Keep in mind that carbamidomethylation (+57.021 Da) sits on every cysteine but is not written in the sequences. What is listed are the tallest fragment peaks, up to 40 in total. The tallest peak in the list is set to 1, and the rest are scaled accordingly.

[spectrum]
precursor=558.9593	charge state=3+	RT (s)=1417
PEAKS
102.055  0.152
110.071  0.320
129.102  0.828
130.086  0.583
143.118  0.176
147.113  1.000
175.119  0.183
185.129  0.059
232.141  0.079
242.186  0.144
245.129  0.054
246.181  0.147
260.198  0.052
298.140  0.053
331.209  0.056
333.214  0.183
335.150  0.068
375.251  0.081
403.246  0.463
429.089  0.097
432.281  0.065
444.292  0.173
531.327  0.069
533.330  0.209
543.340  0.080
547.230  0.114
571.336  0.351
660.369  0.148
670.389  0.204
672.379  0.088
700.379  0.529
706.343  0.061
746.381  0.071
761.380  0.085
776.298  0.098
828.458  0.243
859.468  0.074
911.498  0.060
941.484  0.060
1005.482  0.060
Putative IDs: {"RFVPAEM[+15.9949]GTHTVSVK": "99%"}
Mods: oxidation on M7 | Theoretical neutral mass: 1673.8559 Da | Backbone bonds with an ion: 10 of 14 | Source protein: Filamin-A (FLNA, P21333) | Location: 2201-2215 | Taxon: Homo sapiens | Precursor neutral mass: 1673.856 Da | Stretches of unproven order: R1-V3, P4-A5, G8-T9
Assigned peaks: 147.113 y1, 129.102 y1-H2O, 130.086 y1-NH3, 700.379 b6, 403.246 b3, 571.336 b5, 110.071 immonium H, 828.458 y8, 533.330 y5, 670.389 y6, 333.214 y3, 102.055 immonium E, 246.181 y2, 672.379 a6, 375.251 a3, 543.340 a5, 432.281 y4, 706.343 b13-H2O^2, 941.484 b9-CH4SO, 1005.482 b9, 911.498 y9-CH4SO, 298.140 PAE internal

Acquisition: The biological material was derived from Homo sapiens. Sample conditions: clinical group: histologically normal; time: adult; material: monocytes; extract: SDS-PAGE gel protein fractionation; method: gel fractionation, LTQ Orbitrap Velos; fraction: 18. Method used for fragmentation: HCD.